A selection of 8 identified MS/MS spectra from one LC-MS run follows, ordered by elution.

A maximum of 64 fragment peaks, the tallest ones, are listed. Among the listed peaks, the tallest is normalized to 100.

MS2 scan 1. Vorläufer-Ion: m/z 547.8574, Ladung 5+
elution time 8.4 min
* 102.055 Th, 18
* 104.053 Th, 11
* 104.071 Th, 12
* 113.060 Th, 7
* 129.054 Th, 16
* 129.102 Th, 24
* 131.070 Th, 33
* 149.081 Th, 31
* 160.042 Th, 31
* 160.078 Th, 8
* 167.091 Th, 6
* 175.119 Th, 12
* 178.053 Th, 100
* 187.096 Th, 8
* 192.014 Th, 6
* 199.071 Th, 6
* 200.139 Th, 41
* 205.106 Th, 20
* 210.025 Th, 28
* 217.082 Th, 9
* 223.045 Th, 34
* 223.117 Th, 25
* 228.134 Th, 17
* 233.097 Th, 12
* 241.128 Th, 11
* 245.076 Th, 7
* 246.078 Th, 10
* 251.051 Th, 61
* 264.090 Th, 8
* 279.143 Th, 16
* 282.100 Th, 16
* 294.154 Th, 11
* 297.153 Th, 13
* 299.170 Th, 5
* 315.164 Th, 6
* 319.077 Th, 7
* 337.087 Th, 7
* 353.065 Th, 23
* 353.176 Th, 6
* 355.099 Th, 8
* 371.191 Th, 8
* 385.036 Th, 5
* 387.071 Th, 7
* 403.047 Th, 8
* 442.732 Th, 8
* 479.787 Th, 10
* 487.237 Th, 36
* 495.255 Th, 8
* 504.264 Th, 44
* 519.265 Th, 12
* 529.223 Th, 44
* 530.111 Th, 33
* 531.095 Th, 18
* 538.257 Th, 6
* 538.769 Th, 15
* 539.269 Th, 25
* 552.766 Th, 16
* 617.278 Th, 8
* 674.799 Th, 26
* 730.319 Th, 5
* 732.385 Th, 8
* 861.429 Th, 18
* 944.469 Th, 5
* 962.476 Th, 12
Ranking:
1. NLAKPGVTSTSDSEDEDDQEGEKKR - probable
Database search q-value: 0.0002
What each peak is:
175.119	y1
495.255	y8(2+)
552.766	y9(2+)
617.278	y10(2+)
674.799	y11(2+)
228.134	b2
299.170	b3
730.319	y12-H2O(2+)
200.139	a2
102.055	E immonium

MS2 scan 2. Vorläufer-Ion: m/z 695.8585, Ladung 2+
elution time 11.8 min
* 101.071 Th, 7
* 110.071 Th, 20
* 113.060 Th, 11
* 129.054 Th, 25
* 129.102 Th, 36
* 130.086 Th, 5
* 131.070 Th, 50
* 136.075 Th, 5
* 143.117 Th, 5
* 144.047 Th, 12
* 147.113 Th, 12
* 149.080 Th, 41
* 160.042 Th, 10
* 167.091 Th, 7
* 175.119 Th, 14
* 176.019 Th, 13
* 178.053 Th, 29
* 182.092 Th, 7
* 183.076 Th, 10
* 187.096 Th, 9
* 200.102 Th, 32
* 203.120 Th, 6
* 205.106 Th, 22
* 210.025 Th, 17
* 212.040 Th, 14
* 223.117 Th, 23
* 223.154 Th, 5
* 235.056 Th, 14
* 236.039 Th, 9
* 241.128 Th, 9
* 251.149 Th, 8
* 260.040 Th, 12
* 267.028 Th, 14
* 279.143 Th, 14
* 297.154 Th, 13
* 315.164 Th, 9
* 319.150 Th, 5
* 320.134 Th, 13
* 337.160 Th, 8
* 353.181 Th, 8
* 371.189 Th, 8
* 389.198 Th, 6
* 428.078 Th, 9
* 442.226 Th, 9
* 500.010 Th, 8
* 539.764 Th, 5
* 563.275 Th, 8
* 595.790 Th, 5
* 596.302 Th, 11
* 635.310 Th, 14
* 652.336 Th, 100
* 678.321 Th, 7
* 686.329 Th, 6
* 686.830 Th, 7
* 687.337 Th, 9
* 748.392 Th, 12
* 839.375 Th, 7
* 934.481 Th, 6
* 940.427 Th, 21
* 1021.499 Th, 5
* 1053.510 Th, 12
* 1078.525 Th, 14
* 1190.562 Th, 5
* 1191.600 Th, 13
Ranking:
1. AQLGSWGKGSSGGAK - confident
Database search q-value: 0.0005
What each peak is:
147.113	y1
563.275	y7
748.392	y9
934.481	y10
1021.499	y11
1078.525	y12
539.764	y12(2+)
1191.600	y13
596.302	y13(2+)
200.102	b2
129.102	y1-H2O
130.086	y1-NH3
315.164	y4-NH3
182.092	b2-H2O
183.076	b2-NH3
353.181	b4-NH3
687.337	p-NH3(2+)
101.071	Q immonium
Looks chimeric with: QAHLTNQYMQR, 2+, precursor 695.34. Ions: y1 175.119, b3 337.160, y6 839.375, y7 940.427, y8 1053.510, y9 1190.562

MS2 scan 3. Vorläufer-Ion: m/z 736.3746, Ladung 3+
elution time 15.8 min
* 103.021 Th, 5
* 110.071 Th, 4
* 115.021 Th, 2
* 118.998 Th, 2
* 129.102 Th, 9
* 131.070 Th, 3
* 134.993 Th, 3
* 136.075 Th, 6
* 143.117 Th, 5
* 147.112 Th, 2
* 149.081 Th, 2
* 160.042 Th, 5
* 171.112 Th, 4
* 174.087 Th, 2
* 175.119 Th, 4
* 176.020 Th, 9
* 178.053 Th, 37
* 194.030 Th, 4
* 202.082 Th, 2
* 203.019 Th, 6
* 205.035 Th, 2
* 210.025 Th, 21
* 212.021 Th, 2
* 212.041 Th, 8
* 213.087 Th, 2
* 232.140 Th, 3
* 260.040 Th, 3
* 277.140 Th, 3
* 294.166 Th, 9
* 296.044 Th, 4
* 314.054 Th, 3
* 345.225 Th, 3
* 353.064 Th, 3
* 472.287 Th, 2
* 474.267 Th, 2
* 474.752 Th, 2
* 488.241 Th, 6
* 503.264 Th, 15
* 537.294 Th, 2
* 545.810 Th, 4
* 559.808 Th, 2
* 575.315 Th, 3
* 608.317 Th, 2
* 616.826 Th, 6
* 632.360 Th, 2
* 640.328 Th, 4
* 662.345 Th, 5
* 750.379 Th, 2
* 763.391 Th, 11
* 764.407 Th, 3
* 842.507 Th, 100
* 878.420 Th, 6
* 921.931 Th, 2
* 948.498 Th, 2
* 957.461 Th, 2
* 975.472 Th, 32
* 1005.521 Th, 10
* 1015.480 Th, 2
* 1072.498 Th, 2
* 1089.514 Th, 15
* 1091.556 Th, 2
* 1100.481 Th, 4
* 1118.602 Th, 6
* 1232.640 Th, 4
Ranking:
1. HRPGALTTNGINPDTSTEIGR - confident
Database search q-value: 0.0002
What each peak is:
175.119	y1
232.140	y2
345.225	y3
474.267	y4
575.315	y5
662.345	y6
763.391	y7
878.420	y8
975.472	y9
488.241	y9(2+)
1089.514	y10
294.166	b2
632.360	b6
948.498	b9
474.752	b9(2+)
1005.521	b10
503.264	b10(2+)
1118.602	b11
559.808	b11(2+)
1232.640	b12
616.826	b12(2+)
957.461	y9-H2O
277.140	b2-NH3
608.317	b12-NH3(2+)
110.071	H immonium

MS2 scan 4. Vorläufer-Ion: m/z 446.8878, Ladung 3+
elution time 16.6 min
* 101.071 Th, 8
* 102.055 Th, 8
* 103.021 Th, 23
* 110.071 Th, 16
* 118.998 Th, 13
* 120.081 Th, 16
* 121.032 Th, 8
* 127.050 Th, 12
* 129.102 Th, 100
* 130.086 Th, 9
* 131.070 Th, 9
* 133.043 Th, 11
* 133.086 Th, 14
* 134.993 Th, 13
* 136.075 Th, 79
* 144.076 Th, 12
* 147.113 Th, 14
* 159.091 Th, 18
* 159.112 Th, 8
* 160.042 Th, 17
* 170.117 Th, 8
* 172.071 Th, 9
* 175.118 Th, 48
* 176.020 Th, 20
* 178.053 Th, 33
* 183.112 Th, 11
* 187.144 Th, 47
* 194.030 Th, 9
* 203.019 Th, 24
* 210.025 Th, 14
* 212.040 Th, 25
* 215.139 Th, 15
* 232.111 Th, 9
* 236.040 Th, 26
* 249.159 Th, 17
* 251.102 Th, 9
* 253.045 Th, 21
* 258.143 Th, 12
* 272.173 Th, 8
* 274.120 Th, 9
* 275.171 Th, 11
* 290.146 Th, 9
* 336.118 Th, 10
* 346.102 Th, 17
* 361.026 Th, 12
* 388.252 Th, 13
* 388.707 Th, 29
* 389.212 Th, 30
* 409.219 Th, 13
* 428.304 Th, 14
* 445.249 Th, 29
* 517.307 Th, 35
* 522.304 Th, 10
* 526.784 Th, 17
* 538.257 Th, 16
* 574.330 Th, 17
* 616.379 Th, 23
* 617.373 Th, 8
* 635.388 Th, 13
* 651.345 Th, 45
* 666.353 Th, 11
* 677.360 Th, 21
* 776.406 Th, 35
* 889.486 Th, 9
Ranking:
1. NGDYLC[Carbamidomethyl]VKVDR - confident
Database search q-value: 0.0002
What each peak is:
175.118	y1
290.146	y2
389.212	y3
517.307	y4
616.379	y5
776.406	y6
388.707	y6(2+)
889.486	y7
445.249	y7(2+)
526.784	y8(2+)
172.071	b2
144.076	a2
336.118	int. GDY
133.043	C(cam) immonium
136.075	Y immonium

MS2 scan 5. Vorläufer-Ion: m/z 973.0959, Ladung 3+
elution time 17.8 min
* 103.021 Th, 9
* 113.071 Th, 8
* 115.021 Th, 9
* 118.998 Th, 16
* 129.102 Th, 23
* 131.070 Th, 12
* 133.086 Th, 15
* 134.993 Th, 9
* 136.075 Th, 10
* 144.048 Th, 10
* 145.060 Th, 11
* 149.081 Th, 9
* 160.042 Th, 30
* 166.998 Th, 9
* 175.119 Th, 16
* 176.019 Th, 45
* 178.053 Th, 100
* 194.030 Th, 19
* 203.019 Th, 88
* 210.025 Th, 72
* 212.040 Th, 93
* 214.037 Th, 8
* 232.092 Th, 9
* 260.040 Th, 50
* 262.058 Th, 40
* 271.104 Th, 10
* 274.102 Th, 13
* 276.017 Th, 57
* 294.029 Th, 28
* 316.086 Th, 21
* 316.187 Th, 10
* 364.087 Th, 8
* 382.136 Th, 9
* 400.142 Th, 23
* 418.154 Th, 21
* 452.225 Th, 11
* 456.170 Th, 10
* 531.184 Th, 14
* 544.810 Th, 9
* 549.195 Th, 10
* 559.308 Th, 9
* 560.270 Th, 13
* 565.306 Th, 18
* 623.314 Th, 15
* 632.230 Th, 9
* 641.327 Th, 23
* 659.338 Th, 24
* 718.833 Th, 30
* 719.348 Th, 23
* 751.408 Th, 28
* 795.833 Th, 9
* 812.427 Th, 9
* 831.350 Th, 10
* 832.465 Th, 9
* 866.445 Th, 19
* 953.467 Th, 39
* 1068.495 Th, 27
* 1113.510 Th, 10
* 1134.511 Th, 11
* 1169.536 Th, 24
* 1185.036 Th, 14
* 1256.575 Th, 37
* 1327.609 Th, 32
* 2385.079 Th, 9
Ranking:
1. SGSGEMTSEGSHTKDVASTDSDSVLNYR - confident
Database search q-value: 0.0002
What each peak is:
175.119	y1
452.225	y3
565.306	y4
751.408	y6
866.445	y7
953.467	y8
1068.495	y9
1169.536	y10
1256.575	y11
1327.609	y12
1134.511	y21(2+)
1185.036	y22(2+)
145.060	b2
232.092	b3
418.154	b5
549.195	b6
795.833	b16(2+)
831.350	b17(2+)
271.104	b4-H2O
400.142	b5-H2O
531.184	b6-H2O
632.230	b7-H2O
274.102	int. SGE
136.075	Y immonium

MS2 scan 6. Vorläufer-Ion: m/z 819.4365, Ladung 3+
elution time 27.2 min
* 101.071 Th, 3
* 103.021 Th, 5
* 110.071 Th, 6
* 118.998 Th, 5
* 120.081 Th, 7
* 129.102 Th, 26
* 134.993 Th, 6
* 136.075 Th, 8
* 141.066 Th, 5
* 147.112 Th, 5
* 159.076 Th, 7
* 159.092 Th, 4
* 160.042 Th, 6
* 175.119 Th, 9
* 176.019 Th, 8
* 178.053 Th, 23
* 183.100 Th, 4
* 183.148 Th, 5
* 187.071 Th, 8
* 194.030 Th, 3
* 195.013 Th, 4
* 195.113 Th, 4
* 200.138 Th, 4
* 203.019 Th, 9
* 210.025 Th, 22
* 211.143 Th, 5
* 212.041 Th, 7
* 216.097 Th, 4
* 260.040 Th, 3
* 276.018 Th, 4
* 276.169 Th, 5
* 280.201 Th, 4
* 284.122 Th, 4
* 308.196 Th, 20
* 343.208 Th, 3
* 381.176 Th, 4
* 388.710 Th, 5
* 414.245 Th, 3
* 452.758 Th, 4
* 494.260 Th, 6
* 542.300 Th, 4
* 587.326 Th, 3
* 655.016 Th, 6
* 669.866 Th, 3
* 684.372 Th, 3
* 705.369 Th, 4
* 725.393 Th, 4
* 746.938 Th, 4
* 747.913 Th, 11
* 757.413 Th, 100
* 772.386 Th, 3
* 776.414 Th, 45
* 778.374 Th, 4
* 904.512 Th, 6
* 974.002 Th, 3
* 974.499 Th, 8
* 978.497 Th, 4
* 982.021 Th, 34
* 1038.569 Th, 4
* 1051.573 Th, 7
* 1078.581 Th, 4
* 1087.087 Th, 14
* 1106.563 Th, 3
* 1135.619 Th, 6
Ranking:
1. GEPPLPEEDLSKLFKPHQAPAR - confident
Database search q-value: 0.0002
What each peak is:
175.119	y1
343.208	y3
414.245	y4
542.300	y5
776.414	y7
388.710	y7(2+)
904.512	y8
452.758	y8(2+)
1051.573	y9
746.938	y13(2+)
982.021	y17(2+)
1038.569	y18(2+)
1087.087	y19(2+)
1135.619	y20(2+)
757.413	y20(3+)
187.071	b2
284.122	b3
381.176	b4
494.260	b5
1078.581	y19-NH3(2+)
159.076	a2
308.196	int. PPL
101.071	Q immonium
110.071	H immonium
120.081	F immonium

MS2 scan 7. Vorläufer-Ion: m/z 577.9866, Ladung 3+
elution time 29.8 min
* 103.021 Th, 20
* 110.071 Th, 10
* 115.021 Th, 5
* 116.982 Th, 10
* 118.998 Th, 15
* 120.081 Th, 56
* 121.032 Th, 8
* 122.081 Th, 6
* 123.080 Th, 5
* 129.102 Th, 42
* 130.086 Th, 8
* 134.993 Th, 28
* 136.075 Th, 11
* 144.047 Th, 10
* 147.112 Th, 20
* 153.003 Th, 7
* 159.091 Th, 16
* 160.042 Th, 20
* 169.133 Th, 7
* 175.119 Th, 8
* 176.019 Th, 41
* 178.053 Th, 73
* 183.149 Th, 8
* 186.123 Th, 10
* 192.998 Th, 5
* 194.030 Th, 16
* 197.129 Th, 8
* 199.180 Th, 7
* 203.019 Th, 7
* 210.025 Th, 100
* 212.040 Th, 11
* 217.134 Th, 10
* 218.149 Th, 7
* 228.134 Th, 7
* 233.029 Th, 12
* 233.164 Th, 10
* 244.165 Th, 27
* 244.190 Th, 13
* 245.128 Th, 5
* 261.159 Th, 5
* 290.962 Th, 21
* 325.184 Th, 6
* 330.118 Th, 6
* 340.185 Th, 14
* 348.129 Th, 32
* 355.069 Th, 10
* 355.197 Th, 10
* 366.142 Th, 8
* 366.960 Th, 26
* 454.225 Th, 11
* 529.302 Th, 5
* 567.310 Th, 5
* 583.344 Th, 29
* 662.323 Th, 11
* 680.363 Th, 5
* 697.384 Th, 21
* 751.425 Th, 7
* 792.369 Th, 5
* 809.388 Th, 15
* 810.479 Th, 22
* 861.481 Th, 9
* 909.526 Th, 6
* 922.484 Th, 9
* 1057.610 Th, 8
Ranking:
1. GKFSAGNFLINPLEPK - confident
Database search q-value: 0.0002
What each peak is:
147.112	y1
244.165	y2
583.344	y5
697.384	y6
810.479	y7
186.123	b2
662.323	b7
809.388	b8
922.484	b9
129.102	y1-H2O
130.086	y1-NH3
355.197	y3-H2O
792.369	b8-NH3
325.184	int. INP
340.185	int. PLE
120.081	F immonium

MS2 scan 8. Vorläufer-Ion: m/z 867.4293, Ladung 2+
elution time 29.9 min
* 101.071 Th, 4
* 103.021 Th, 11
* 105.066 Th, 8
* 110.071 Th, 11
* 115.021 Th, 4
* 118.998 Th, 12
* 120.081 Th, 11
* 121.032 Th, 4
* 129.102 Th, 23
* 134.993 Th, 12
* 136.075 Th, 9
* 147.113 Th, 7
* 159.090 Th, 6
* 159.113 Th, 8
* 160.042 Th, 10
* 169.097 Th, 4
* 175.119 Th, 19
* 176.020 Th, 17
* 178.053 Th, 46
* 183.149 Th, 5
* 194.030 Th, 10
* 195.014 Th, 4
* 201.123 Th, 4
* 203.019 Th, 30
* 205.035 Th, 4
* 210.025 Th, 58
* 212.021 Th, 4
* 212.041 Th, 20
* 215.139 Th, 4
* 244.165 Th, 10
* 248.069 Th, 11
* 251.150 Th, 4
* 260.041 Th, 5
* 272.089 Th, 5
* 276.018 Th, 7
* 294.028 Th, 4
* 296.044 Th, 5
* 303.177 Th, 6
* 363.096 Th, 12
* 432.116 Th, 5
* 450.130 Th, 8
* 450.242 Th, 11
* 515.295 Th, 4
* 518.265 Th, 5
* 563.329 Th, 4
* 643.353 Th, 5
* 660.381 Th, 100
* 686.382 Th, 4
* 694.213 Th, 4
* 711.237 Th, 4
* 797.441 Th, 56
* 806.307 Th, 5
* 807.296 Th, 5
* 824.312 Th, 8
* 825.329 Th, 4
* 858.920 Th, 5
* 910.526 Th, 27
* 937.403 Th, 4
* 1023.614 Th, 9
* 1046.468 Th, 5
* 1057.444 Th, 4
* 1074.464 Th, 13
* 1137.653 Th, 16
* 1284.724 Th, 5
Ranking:
1. SC[Carbamidomethyl]DSFNLLHPIFQR - confident
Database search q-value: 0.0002
What each peak is:
175.119	y1
303.177	y2
450.242	y3
563.329	y4
660.381	y5
797.441	y6
910.526	y7
1023.614	y8
1137.653	y9
1284.724	y10
686.382	y11(2+)
248.069	b2
363.096	b3
450.130	b4
711.237	b6
824.312	b7
937.403	b8
1074.464	b9
643.353	y5-NH3
432.116	b4-H2O
694.213	b6-NH3
806.307	b7-H2O
807.296	b7-NH3
1057.444	b9-NH3
1046.468	a9
858.920	p-NH3(2+)
251.150	int. LH
101.071	Q immonium
110.071	H immonium
120.081	F immonium

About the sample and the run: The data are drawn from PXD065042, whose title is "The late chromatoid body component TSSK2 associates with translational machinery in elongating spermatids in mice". The biological material was derived from Mus musculus. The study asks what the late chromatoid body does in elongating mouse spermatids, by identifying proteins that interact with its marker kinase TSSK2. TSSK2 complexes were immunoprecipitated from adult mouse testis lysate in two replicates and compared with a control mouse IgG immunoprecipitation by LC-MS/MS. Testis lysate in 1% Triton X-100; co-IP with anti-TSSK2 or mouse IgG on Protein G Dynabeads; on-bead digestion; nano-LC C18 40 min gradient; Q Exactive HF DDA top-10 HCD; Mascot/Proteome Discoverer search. The digestion used trypsin. MS instrument: Q Exactive HF | fragmentation: HCD.